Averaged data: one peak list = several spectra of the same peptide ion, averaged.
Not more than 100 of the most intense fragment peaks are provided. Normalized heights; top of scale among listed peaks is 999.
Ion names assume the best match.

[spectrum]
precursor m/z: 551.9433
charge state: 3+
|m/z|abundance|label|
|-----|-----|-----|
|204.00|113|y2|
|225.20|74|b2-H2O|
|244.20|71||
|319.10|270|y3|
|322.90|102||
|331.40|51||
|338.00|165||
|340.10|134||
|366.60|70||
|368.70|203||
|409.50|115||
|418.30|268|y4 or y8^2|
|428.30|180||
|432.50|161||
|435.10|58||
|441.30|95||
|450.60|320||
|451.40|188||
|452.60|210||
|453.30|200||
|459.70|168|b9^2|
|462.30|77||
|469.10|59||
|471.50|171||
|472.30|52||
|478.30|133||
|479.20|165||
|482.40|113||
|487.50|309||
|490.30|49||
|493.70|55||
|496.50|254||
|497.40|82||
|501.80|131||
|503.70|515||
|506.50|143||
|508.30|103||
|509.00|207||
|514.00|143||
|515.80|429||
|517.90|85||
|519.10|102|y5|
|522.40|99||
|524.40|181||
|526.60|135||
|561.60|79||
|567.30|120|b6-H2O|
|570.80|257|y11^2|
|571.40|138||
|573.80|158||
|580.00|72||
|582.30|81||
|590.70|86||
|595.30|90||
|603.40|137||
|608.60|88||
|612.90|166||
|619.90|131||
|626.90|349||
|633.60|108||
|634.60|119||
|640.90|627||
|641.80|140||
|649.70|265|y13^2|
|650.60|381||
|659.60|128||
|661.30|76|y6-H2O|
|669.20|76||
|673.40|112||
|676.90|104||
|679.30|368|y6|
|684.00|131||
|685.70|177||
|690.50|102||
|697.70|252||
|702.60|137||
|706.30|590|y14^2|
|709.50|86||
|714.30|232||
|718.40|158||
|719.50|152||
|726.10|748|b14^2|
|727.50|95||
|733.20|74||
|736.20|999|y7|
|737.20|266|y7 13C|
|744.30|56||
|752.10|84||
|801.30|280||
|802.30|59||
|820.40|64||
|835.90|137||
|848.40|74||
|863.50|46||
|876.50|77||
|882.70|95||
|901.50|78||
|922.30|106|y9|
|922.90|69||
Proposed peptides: {"EILGTAFSVGC(+57.02)TVDGK": "99%"}
Monoisotopic mass: 1652.8080 Da | Explained intensity: 28% | Order taken from the database: E1-I2, G4-T5, A6-F7, S8-V9, T12-V13, G15-K16

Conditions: Species: Schizosaccharomyces pombe. Note that fragmentation was by CID. Expect fragment mass errors of up to 0.5 m/z.